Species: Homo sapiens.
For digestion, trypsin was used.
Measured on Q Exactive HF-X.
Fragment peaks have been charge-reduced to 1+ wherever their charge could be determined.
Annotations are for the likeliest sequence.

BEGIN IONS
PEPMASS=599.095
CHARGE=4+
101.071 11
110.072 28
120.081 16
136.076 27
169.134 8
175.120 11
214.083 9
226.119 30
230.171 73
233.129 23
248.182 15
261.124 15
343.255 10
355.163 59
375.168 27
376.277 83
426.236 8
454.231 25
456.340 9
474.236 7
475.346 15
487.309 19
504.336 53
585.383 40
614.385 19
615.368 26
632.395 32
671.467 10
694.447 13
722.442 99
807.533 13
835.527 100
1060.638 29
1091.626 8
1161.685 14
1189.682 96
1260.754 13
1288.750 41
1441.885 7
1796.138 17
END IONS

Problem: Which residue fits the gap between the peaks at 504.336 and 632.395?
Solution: Gap 128.059: glutamine (Q), residue mass 128.059.

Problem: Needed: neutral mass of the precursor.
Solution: 2392.351 Da, found by subtracting 1.00728 from the m/z and multiplying the difference by 4.

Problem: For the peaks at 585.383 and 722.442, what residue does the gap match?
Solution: Subtraction gives 137.059, which matches the residue mass of histidine (H) (137.059).

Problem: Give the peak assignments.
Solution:
- immonium Q, 101.07
- immonium H, 110.07
- immonium Y, 136.08
- internal PQ, 226.12
- tag ion, 230.17
- internal PY-CO, 233.13
- internal PY, 261.12
- b1, 343.26
- internal PQE, 355.16
- internal PYN, 375.17
- y1, 376.28
- internal PQEV, 454.23
- b2, 456.34
- internal VPYN, 474.24
- y2-NH3, 487.31
- y2, 504.34
- b3, 585.38
- y3-H2O, 614.39
- y3-NH3, 615.37
- y3, 632.40
- a4, 694.45
- b4, 722.44
- a5, 807.53
- b5, 835.53
- b7, 1060.64
- a8, 1161.69
- b8, 1189.68
- a9, 1260.75
- b9, 1288.75

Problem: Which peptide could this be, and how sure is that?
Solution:
1. (+229.16)-LLEHLPQEVPYNVQQK(+229.16) (99%)

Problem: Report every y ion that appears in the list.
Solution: y1, y2 and y3.